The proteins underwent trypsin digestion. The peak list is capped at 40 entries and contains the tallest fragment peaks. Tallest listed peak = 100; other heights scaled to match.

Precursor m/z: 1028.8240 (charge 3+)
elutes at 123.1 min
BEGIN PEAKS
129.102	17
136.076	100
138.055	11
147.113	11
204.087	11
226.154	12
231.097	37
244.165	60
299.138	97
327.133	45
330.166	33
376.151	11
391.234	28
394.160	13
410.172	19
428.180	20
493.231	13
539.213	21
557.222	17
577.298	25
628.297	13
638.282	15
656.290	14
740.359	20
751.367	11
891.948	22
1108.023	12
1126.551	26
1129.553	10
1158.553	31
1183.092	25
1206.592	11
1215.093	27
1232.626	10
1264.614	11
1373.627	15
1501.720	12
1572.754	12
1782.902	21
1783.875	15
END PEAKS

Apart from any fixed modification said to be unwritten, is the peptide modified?
Yes, the peptide carries oxidation on M11.

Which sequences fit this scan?
* YYTEVITNNGM[Oxidation]PLAKEDEFLYGEFPK: 99%

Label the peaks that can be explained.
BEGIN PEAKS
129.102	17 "y_1-H2O"
136.076	100 "Imm-Y"
138.055	11 "unknown"
147.113	11 "y_1"
204.087	11 "unknown"
226.154	12 "y_2-H2O"
231.097	37 "int. TE"
244.165	60 "y_2"
299.138	97 "a_2"
327.133	45 "b_2"
330.166	33 "int. TEV"
376.151	11 "int. YTE-H2O"
391.234	28 "y_3"
394.160	13 "int. YTE"
410.172	19 "b_3-H2O"
428.180	20 "b_3"
493.231	13 "int. YTEV"
539.213	21 "b_4-H2O"
557.222	17 "b_4"
577.298	25 "y_5"
628.297	13 "a_5"
638.282	15 "b_5-H2O"
656.290	14 "b_5"
740.359	20 "y_6"
751.367	11 "y_12^2"
891.948	22 "y_15^2"
1108.023	12 "y_19^2"
1126.551	26 "y_20-CH4SO^2"
1129.553	10 "y_9"
1158.553	31 "y_20^2"
1183.092	25 "y_21-CH4SO^2"
1206.592	11 "unknown"
1215.093	27 "y_21^2"
1232.626	10 "y_22-CH4SO^2"
1264.614	11 "y_22^2"
1373.627	15 "y_11"
1501.720	12 "y_12"
1572.754	12 "y_13"
1782.902	21 "y_15"
1783.875	15 "unknown"
END PEAKS

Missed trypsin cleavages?
1 missed: after K15.

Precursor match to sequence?
The computed m/z is 1028.8231; the error is therefore +0.9 ppm.

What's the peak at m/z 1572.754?
The m/z 1572.754 peak is y_13, meaning the last 13 residues (AKEDEFLYGEFPK), charge 1+.

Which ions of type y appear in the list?
y1, y2, y3, y5, y6, y9, y11, y12, y13, y15, y19, y20, y21 and y22.